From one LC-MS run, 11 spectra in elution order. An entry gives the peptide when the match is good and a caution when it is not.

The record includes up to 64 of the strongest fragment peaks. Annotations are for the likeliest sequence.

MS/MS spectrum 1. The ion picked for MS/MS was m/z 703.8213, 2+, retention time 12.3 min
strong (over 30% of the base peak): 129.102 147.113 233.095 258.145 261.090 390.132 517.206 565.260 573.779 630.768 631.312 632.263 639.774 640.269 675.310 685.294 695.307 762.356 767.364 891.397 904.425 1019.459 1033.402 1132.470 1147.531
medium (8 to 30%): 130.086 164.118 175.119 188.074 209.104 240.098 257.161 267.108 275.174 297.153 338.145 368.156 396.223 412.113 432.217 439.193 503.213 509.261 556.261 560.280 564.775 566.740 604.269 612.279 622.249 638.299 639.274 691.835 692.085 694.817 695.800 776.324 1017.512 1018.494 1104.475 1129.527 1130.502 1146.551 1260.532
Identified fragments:
| m/z | ion |
|---|---|
| 147.113 | y1+ +K |
| 275.174 | y2+ +Q |
| 767.364 | y6+ |
| 904.425 | y7+ +H |
| 1017.512 | y8+ +L |
| 509.261 | y8++ |
| 1146.551 | y9+ +E |
| 573.779 | y9++ |
| 638.299 | y10++ +E |
| 261.090 | b2+ +ME |
| 390.132 | b3+ +E |
| 503.213 | b4+ +L |
| 640.269 | b5+ +H |
| 1033.402 | b8+ +NQE[Cation:Na] |
| 517.206 | b8++ |
| 1132.470 | b9+ +V |
| 566.740 | b9++ |
| 1260.532 | b10+ +Q |
| 630.768 | b10++ |
| 129.102 | y1-H2O+ |
| 130.086 | y1-NH3+ |
| 257.161 | y2-H2O+ |
| 258.145 | y2-NH3+ |
| 1129.527 | y9-NH3+ |
| 564.775 | y9-H2O++ |
| 565.260 | y9-NH3++ |
| 622.249 | b10-NH3++ |
| 233.095 | a2+ |
| 612.279 | a5+ |
| 1104.475 | a9+ |
| 694.817 | precursor-H2O++ |
| 695.307 | precursor-NH3++ |
ID: MEELHNQEVQK and a sodium ion in place of a proton (+21.982 Da), position not fixed by the fragments
Confidence in the match: 90%
Other contenders: -
Protein match: Non-POU domain-containing octamer-binding protein (NONO, Q15233)
Taxon: Homo sapiens
Precursor neutral mass: 1405.628 Da

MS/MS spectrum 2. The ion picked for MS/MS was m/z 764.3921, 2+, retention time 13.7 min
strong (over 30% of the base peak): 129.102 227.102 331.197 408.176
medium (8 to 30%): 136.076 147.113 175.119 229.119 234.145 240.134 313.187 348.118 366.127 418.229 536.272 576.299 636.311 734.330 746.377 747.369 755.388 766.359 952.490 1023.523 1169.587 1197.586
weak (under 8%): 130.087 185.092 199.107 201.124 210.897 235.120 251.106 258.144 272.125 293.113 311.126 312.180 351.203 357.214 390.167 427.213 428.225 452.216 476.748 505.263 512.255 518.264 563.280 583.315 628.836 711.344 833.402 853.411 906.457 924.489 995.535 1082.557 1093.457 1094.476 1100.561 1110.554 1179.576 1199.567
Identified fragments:
| m/z | ion |
|---|---|
| 147.113 | y1+ +K |
| 234.145 | y2+ +S |
| 331.197 | y3+ +P |
| 418.229 | y4+ +S |
| 505.263 | y5+ +S |
| 576.299 | y6+ +A |
| 1100.561 | y12+ |
| 628.836 | y13++ +R |
| 272.125 | b3+ +AAE |
| 428.225 | b4+ +R |
| 711.344 | b7+ +PGE |
| 853.411 | b9+ +AA |
| 427.213 | b9++ |
| 952.490 | b10+ +V |
| 476.748 | b10++ |
| 1023.523 | b11+ +A |
| 1110.554 | b12+ +S |
| 1197.586 | b13+ +S |
| 129.102 | y1-H2O+ |
| 130.087 | y1-NH3+ |
| 313.187 | y3-H2O+ |
| 1082.557 | y12-H2O+ |
| 1179.576 | b13-H2O+ |
| 924.489 | a10+ |
| 995.535 | a11+ |
| 1169.587 | a13+ |
| 755.388 | precursor-H2O++ |
| 240.134 | int(VAS-H2O) |
| 258.144 | int(VAS) |
ID: AAERPGEAAVASSPSK
Confidence in the match: 99%
Other contenders: -
Protein match: Myristoylated alanine-rich C-kinase substrate (MARCKS, P29966)
Taxon: Homo sapiens
Precursor neutral mass: 1526.770 Da

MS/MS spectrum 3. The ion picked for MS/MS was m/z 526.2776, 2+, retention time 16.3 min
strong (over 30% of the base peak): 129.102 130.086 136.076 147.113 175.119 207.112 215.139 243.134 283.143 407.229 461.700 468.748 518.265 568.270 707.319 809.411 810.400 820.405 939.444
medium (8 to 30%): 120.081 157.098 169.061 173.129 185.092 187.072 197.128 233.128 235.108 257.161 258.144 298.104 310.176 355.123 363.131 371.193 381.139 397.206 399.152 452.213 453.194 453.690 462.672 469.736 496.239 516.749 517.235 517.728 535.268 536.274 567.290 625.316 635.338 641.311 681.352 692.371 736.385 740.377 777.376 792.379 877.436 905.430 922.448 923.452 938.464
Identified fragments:
| m/z | ion |
|---|---|
| 147.113 | y1+ +K |
| 568.270 | y5+ |
| 681.352 | y6+ +I |
| 809.411 | y7+ +Q |
| 938.464 | y8+ +E |
| 469.736 | y8++ |
| 243.134 | b2+ +LE |
| 371.193 | b3+ +Q |
| 777.376 | b7+ |
| 905.430 | b8+ +Q |
| 129.102 | y1-H2O+ |
| 130.086 | y1-NH3+ |
| 257.161 | y2-H2O+ |
| 258.144 | y2-NH3+ |
| 792.379 | y7-NH3+ |
| 215.139 | a2+ |
| 877.436 | a8+ |
ID: LEQIAAEQK with a sodium ion in place of a proton (+21.982 Da); the site is not settled
Confidence in the match: 90%
Other contenders: -
Protein match: RNA-binding protein Raly (RALY, Q9UKM9)
Taxon: Homo sapiens
Precursor neutral mass: 1050.541 Da

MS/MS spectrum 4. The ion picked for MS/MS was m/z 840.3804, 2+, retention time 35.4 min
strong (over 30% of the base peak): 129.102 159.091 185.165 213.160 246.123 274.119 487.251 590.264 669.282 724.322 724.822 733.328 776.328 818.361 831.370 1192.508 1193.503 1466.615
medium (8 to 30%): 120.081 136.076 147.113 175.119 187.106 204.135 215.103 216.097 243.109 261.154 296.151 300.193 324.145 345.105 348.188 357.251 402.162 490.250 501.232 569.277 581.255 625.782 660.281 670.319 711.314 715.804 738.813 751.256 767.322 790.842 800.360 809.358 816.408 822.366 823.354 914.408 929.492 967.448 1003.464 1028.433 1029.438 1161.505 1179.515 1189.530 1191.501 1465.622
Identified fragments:
| m/z | ion |
|---|---|
| 147.113 | y1+ +K |
| 204.135 | y2+ +G |
| 487.251 | y5+ +GPE |
| 816.408 | y8+ +SLE |
| 929.492 | y9+ +L |
| 1179.515 | y11+ +PD[Cation:Ca] |
| 590.264 | y11++ |
| 625.782 | y12++ +A |
| 733.328 | y14++ +TN |
| 790.842 | y15++ +D |
| 215.103 | b2+ +VD |
| 501.232 | b5+ +TNA |
| 751.256 | b7+ +PD[Cation:Ca] |
| 1193.503 | b11+ |
| 129.102 | y1-H2O+ |
| 1161.505 | y11-H2O+ |
| 724.322 | y14-H2O++ |
| 581.255 | b6-NH3+ |
| 187.106 | a2+ |
| 831.370 | precursor-H2O++ |
| 402.162 | int(DTNA) |
| 724.822 | y14-H2O++ isotope |
ID: VDTNAPDLSLEGPEGK plus a calcium ion in place of two protons (+37.947 Da), site not determined
Confidence in the match: 90%
Other contenders: -
Protein match: Neuroblast differentiation-associated protein AHNAK (AHNAK, Q09666)
Taxon: Homo sapiens
Precursor neutral mass: 1678.746 Da

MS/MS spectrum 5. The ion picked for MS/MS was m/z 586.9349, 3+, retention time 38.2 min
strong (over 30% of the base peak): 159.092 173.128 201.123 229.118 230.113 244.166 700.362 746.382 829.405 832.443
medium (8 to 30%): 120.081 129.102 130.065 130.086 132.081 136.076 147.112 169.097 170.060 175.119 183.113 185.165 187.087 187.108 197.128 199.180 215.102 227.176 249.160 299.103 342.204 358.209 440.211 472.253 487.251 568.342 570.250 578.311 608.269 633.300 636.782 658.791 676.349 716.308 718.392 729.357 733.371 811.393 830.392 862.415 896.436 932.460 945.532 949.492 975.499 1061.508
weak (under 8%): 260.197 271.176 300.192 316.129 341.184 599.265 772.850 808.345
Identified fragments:
| m/z | ion |
|---|---|
| 147.112 | y1+ +K |
| 487.251 | y5+ |
| 608.269 | y11++ |
| 658.791 | y12++ +T |
| 716.308 | y13++ +D |
| 772.850 | y14++ +I |
| 215.102 | b2+ +VD |
| 636.782 | b11++ |
| 129.102 | y1-H2O+ |
| 130.086 | y1-NH3+ |
| 599.265 | y11-H2O++ |
| 187.108 | a2+ |
| 300.192 | a3+ |
ID: VDIDTPDIDIHGPEGK with a calcium ion in place of two protons (+37.947 Da); the site is not settled
Confidence in the match: 40%
Other contenders: -
Precursor neutral mass: 1757.783 Da

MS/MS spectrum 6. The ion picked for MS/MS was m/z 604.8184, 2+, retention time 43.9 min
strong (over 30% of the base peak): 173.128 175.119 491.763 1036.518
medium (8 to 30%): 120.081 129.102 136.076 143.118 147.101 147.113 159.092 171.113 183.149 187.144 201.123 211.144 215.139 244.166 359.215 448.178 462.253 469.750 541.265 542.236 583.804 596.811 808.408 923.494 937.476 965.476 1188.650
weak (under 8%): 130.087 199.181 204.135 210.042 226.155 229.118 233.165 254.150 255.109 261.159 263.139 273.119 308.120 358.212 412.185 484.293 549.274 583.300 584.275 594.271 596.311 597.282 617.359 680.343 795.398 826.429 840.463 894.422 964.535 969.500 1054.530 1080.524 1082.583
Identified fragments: no ion series assigned
ID: unknown
Precursor neutral mass: 1207.622 Da

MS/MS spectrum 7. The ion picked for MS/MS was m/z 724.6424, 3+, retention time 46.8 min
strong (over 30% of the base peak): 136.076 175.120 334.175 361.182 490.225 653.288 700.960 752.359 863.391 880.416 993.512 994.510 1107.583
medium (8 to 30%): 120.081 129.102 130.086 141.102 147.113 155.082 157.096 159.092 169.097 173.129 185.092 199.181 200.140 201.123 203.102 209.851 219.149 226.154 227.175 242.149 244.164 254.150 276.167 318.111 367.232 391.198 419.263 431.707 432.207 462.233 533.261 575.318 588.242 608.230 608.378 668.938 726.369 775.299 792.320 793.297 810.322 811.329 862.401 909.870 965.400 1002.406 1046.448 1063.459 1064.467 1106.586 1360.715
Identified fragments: no ion series assigned
ID: none found
Precursor neutral mass: 2170.905 Da

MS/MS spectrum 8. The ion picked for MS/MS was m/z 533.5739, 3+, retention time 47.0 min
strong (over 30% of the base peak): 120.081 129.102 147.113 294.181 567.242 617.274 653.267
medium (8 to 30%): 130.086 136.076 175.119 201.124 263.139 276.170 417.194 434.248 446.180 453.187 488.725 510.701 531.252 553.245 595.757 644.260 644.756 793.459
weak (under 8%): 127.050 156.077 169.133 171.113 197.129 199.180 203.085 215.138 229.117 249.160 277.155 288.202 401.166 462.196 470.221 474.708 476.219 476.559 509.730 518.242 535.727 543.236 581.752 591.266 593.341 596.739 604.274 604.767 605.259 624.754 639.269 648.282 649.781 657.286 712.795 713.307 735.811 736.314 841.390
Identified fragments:
| m/z | ion |
|---|---|
| 147.113 | y1+ +K |
| 294.181 | y2+ +F |
| 543.236 | y10++ |
| 657.286 | y12++ +DI |
| 476.219 | y13+++ +L |
| 401.166 | b4+ |
| 129.102 | y1-H2O+ |
| 130.086 | y1-NH3+ |
| 276.170 | y2-H2O+ |
| 277.155 | y2-NH3+ |
| 591.266 | y11-NH3++ |
| 648.282 | y12-H2O++ |
| 120.081 | imm(F) |
ID: GDLDIAGPNLEGDFK, carrying a calcium ion in place of two protons (+37.947 Da) at an undetermined site
Confidence in the match: 40%
Other contenders: -
Precursor neutral mass: 1597.700 Da

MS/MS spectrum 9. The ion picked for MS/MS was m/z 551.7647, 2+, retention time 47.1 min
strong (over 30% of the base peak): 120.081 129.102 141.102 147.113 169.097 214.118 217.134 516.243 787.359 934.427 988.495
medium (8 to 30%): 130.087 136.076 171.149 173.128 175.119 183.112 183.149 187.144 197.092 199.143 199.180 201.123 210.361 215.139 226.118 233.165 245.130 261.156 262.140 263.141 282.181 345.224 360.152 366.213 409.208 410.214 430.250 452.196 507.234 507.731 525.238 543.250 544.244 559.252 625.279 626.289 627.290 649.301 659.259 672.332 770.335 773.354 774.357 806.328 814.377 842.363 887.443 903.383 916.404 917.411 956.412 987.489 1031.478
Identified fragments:
| m/z | ion |
|---|---|
| 147.113 | y1+ +K |
| 261.156 | y2+ +N |
| 559.252 | y4+ +FE[Cation:Na] |
| 672.332 | y5+ +L |
| 787.359 | y6+ +D |
| 934.427 | y7+ +F |
| 1031.478 | y8+ +P |
| 516.243 | y8++ |
| 169.097 | b2+ +AP |
| 842.363 | b7+ |
| 956.412 | b8+ +N |
| 129.102 | y1-H2O+ |
| 130.087 | y1-NH3+ |
| 770.335 | y6-NH3+ |
| 507.234 | y8-H2O++ |
| 507.731 | y8-NH3++ |
| 141.102 | a2+ |
| 814.377 | a7+ |
| 543.250 | precursor-NH3++ |
| 217.134 | int(PF-CO) |
| 245.130 | int(PF) |
| 120.081 | imm(F) |
ID: APFDLFENK with a sodium ion in place of a proton (+21.982 Da); the site is not settled
Confidence in the match: 90%
Other contenders: -
Precursor neutral mass: 1101.515 Da

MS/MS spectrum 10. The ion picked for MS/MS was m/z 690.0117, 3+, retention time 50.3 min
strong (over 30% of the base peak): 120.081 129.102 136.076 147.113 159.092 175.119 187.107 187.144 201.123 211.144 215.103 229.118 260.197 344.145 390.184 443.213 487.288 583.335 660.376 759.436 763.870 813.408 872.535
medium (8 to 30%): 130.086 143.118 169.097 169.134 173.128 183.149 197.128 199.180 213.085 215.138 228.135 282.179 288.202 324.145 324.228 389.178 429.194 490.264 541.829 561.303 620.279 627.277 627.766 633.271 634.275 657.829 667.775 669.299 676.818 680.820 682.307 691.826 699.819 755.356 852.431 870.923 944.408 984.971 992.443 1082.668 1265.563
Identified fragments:
| m/z | ion |
|---|---|
| 147.113 | y1+ +K |
| 260.197 | y2+ +L |
| 583.335 | y4+ +WH |
| 657.829 | y11++ |
| 763.870 | y13++ +PD |
| 813.408 | y14++ +V |
| 870.923 | y15++ +D |
| 984.971 | y17++ +DI |
| 215.103 | b2+ +VD |
| 443.213 | b4+ +ID |
| 129.102 | y1-H2O+ |
| 130.086 | y1-NH3+ |
| 429.194 | y7-NH3++ |
| 755.356 | y13-NH3++ |
| 187.107 | a2+ |
| 344.145 | int(DID) |
| 159.092 | imm(W) |
ID: VDIDVPDVNVQGPDWHLK, carrying a sodium ion in place of a proton (+21.982 Da) at an undetermined site
Confidence in the match: 90%
Other contenders: -
Protein match: Neuroblast differentiation-associated protein AHNAK (AHNAK, Q09666)
Taxon: Homo sapiens
Precursor neutral mass: 2067.013 Da

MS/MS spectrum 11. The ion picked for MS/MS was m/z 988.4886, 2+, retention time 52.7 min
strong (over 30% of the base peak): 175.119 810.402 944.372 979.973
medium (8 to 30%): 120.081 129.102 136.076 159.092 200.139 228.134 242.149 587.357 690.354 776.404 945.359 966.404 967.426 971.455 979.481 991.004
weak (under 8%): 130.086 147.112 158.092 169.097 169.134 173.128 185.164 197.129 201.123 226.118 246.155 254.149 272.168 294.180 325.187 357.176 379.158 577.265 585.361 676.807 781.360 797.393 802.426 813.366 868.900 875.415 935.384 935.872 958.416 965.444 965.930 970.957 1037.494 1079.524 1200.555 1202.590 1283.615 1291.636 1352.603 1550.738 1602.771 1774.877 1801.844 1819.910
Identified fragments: no ion series assigned
ID: unassigned
Precursor neutral mass: 1974.963 Da

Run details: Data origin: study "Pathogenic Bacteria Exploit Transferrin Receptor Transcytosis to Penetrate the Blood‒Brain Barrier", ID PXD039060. The sample was taken from Homo sapiens. Experimental condition: strain: HBMEC (human brain microvascular endothelial cells). Protease used: trypsin. Note that the data were acquired on Q Exactive HF with HCD fragmentation.